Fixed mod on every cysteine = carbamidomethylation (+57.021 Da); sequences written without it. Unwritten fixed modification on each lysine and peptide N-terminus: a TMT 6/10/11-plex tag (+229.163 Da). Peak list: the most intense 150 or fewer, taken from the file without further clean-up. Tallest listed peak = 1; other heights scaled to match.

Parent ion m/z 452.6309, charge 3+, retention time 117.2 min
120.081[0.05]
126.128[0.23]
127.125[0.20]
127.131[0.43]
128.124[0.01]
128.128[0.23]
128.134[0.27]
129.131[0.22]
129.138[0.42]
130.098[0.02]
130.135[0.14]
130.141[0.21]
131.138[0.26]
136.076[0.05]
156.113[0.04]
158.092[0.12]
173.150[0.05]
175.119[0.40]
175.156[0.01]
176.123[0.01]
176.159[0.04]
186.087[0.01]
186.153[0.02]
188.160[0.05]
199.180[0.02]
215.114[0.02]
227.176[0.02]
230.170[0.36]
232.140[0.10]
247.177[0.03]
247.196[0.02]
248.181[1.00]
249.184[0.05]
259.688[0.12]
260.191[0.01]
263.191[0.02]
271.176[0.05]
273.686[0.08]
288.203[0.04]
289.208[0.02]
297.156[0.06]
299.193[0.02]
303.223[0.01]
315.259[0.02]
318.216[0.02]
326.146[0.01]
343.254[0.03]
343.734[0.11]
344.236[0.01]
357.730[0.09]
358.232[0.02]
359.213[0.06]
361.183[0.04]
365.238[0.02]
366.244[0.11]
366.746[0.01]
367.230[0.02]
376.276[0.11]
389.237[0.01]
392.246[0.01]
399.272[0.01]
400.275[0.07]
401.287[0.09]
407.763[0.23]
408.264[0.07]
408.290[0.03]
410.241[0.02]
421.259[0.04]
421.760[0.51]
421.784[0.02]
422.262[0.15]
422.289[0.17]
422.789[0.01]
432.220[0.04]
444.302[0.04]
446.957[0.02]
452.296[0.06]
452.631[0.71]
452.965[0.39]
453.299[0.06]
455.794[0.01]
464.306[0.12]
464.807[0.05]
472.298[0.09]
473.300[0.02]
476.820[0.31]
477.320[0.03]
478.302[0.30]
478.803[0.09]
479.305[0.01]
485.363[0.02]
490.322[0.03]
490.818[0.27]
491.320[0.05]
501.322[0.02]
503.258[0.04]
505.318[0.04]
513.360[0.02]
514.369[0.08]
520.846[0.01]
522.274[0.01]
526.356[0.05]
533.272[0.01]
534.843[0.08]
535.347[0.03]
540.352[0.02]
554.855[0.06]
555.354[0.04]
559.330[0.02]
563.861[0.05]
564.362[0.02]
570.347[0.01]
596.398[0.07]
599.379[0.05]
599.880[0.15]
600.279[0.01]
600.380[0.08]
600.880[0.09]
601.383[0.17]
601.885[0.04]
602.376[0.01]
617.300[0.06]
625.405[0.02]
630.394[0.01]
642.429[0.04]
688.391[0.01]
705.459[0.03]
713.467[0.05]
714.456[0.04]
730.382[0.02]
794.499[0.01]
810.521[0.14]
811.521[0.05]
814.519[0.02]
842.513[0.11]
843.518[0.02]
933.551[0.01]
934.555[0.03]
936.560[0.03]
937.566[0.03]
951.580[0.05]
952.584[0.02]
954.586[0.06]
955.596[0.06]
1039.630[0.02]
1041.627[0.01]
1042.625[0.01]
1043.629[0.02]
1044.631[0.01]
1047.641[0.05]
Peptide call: RVGGSRILLR
Estimated confidence: near certain, 98%
Competing matches: none found
Calculated mass: 1354.8724 Da
Precursor mass error: -1.1 ppm
Source protein: Neurolysin, mitochondrial (NLN, Q9BYT8)
Order not shown by the fragments: R1-G3, S5-R6
Peak assignments: {"126.128": "tag reporter", "127.125": "tag reporter", "127.131": "tag reporter", "128.124": "tag reporter", "128.128": "tag reporter", "128.134": "tag reporter", "129.131": "tag reporter", "129.138": "tag reporter", "130.135": "tag reporter", "130.141": "tag reporter", "131.138": "tag reporter", "158.092": "y1-NH3", "175.119": "y1", "176.123": "y1 13C", "230.170": "whole tag", "271.176": "y2-NH3", "288.203": "y2", "289.208": "y2 13C", "401.287": "y3", "407.763": "y7++", "408.264": "y7++ 13C", "421.760": "b6++", "422.262": "b6++ 13C", "446.957": "precursor-NH3+++", "452.631": "precursor+++", "452.965": "precursor+++ 13C", "453.299": "precursor+++ 13C2", "478.302": "b7++", "478.803": "b7++ 13C", "479.305": "b7++ 13C2", "514.369": "y4", "534.843": "b8++", "535.347": "b8++ 13C", "599.379": "b4", "814.519": "y7", "842.513": "b6", "843.518": "b6 13C", "955.596": "b7"}

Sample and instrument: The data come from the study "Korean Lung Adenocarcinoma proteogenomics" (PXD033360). The sample was obtained from Homo sapiens. Conditions of this sample: material: lung tissue; clinical group: never-smoker lung adenocarcinoma without EGFR or ALK alteration; extract: tryptic peptides, high-pH reversed-phase fraction, global proteome; fraction: 9. Peptides were generated by digestion with trypsin. The instrument in this experiment was Q Exactive; ions were fragmented by HCD.